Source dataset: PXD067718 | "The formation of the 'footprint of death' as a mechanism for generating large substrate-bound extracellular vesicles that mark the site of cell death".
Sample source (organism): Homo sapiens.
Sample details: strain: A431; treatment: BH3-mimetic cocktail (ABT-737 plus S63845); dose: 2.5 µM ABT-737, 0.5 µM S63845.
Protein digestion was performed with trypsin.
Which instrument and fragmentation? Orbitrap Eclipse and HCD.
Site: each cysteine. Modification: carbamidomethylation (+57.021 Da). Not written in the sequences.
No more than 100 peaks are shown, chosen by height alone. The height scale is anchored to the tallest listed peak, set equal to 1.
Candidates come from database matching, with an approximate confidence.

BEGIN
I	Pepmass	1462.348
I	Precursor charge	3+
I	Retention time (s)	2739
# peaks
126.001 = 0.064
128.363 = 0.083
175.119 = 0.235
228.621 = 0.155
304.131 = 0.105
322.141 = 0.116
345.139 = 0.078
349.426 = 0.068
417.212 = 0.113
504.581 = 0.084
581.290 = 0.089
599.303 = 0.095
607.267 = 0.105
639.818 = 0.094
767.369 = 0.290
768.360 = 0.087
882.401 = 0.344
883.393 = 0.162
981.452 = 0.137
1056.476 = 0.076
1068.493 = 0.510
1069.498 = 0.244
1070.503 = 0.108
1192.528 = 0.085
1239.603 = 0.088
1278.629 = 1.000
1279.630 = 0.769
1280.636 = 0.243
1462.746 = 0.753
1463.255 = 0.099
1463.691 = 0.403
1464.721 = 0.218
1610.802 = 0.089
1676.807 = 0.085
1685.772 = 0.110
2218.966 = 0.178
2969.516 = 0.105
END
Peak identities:
y1	175.119
y4	581.290
y5	767.369
y6	882.401
y7	981.452
y8	1068.493
y10	1278.629
y10^2	639.818
b3	322.141
b9	1056.476
b3-H2O	304.131
b4-H2O	417.212
y8+i	1069.498
y8+2i	1070.503
y10+i	1279.630
y10+2i	1280.636
Candidates, best first:
1. GYTLVEYETYKEAQAAMEGLNGQDLM[+15.9949]GQPISVDWCFVR, 0.35
2. GYTLVEYETYKEAQAAM[+15.9949]EGLNGQDLMGQPISVDWCFVR, 0.20
3. another sequence or form, 0.45
Neutral mass: 4384.022 Da